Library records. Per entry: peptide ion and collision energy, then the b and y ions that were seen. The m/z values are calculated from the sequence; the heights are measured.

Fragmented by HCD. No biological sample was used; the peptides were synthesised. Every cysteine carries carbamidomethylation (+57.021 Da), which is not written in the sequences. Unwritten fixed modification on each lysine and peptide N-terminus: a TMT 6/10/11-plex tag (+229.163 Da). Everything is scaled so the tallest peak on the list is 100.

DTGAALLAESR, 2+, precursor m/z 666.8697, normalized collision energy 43
"175.119","43" (y1)
"262.151","84" (y2)
"345.197","37" (b1)
"391.194","4" (y3)
"446.245","9" (b2)
"462.231","8" (y4)
"503.266","15" (b3)
"574.303","48" (b4)
"575.315","13" (y5)
"645.341","100" (b5)
"688.399","5" (y6)
"758.425","54" (b6)
"759.436","19" (y7)
"830.473","3" (y8)
"871.509","12" (b7)
"887.495","7" (y9)
"942.546","5" (b8)
"988.542","26" (y10)

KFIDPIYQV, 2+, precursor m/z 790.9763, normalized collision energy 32
"246.145","6" (y2)
"409.208","6" (y3)
"481.807","100" (b4++)
"530.334","17" (b5++)
"586.876","40" (b6++)
"619.345","5" (y5)
"668.407","25" (b7++)
"732.437","18" (b8++)
"734.497","3" (b2)
"847.581","4" (b3)
"962.608","19" (b4)
"1059.660","1" (b5)
"1172.744","8" (b6)
"1335.808","4" (b7)

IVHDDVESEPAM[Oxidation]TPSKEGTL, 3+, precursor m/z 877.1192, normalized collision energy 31
"290.194","4" (b3++)
"343.254","16" (b1)
"347.708","12" (b4++)
"405.221","78" (b5++)
"442.323","17" (b2)
"454.756","24" (b6++)
"480.782","21" (y7++)
"519.277","49" (b7++)
"531.306","5" (y8++)
"562.793","21" (b8++)
"579.382","12" (b3)
"627.314","27" (b9++)
"675.841","21" (b10++)
"688.868","23" (y11++)
"694.409","20" (b4)
"711.359","13" (b11++)
"776.472","8" (y5)
"809.435","32" (b5)
"863.504","14" (y6)
"908.504","15" (b6)
"960.556","100" (y7)
"1037.547","33" (b7)
"1061.604","26" (y8)
"1124.578","12" (b8)
"1208.639","9" (y9)
"1253.621","47" (b9)
"1279.677","5" (y10)
"1376.729","14" (y11)

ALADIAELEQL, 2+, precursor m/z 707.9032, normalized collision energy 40
"132.102","6" (y1)
"260.160","4" (y2)
"301.207","11" (b1)
"414.291","13" (b2)
"485.328","11" (b3)
"600.355","100" (b4)
"713.440","45" (b5)
"784.477","42" (b6)
"913.519","48" (b7)
"1026.603","3" (b8)
"1155.646","2" (b9)

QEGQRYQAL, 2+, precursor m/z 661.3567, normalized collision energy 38
"132.102","33" (y1)
"203.139","30" (y2)
"331.198","7" (y3)
"358.229","100" (b1)
"414.730","89" (b5++)
"487.271","85" (b2)
"496.262","22" (b6++)
"544.293","33" (b3)
"560.291","70" (b7++)
"595.809","33" (b8++)
"650.362","7" (y5)
"672.351","41" (b4)
"835.442","37" (y7)
"964.485","26" (y8)

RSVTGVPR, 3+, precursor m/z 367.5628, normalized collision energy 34
"136.589","7" (y2++)
"175.119","76" (y1)
"193.639","25" (b1++)
"237.155","19" (b2++)
"272.172","74" (y2)
"337.213","8" (b4++)
"365.724","64" (b5++)
"371.240","17" (y3)
"415.258","85" (b6++)
"428.262","100" (y4)
"463.785","16" (b7++)
"529.309","72" (y5)
"628.378","19" (y6)
"715.410","13" (y7)
"730.441","22" (b5)
"829.509","10" (b6)

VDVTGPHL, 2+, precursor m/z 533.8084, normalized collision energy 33
"269.161","21" (y2)
"329.239","4" (b1)
"366.214","17" (y3)
"423.235","11" (y4)
"444.266","29" (b2)
"468.261","100" (b7++)
"524.283","6" (y5)
"543.334","13" (b3)
"623.351","8" (y6)
"644.382","16" (b4)
"701.403","88" (b5)
"738.378","3" (y7)
"798.456","9" (b6)

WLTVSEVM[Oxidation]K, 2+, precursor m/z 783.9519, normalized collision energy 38
"376.276","42" (y1)
"416.250","100" (b1)
"523.311","7" (y2)
"529.334","58" (b2)
"622.380","7" (y3)
"630.381","51" (b3)
"729.450","31" (b4)
"816.482","16" (b5)
"838.454","9" (y5)
"937.523","5" (y6)
"945.524","28" (b6)
"1038.570","7" (y7)
"1044.593","17" (b7)
"1151.654","3" (y8)

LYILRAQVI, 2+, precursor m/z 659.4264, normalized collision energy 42
"132.102","13" (y1)
"231.170","22" (y2)
"343.254","70" (b1)
"359.229","3" (y3)
"444.797","29" (b5++)
"480.316","5" (b6++)
"506.318","80" (b2)
"544.345","25" (b7++)
"586.367","14" (y5)
"593.879","6" (b8++)
"619.402","100" (b3)
"699.451","18" (y6)
"732.486","37" (b4)
"812.535","13" (y7)
"959.624","6" (b6)
"975.599","46" (y8)
"1087.682","1" (b7)